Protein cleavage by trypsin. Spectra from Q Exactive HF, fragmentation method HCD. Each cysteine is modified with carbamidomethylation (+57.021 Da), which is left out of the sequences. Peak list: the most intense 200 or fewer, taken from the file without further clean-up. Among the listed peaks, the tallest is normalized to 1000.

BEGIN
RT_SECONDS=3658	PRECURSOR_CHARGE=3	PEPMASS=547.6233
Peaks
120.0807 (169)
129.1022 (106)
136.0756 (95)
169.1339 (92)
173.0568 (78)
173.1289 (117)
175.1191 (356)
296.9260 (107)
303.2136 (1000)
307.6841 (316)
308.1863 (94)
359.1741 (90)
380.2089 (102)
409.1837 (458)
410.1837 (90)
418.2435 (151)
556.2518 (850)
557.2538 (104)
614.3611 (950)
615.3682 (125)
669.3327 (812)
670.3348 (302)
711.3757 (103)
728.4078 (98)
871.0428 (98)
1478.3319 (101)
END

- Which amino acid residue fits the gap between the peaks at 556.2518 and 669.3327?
  A residue mass of 113.0841, that of leucine or isoleucine (L/I), matches the observed gap of 113.0809.

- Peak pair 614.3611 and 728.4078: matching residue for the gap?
  Spacing 114.0467 -> asparagine (N), residue mass 114.0429.

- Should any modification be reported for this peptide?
  Yes. Reportable: carbamylation on the N-terminus.

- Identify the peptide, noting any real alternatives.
  [+43.0058]-EVHFLPFNPVDKR
Est. probability: 90%

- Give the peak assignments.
  120.0807,immonium F
173.0568,b1
175.1191,y1
303.2136,y2
307.6841,y5++
308.1863,y5++ M+1
359.1741,int PFN
409.1837,b3
410.1837,b3 M+1
418.2435,y3
556.2518,b4
557.2538,b4 M+1
614.3611,y5
615.3682,y5 M+1
669.3327,b5
670.3348,b5 M+1
711.3757,y6-NH3
728.4078,y6

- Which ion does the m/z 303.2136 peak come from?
  m/z: 303.2136 | Ion: y2 | Description: the last 2 residues (KR), charge 1+

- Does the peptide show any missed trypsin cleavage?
  1, located after K12.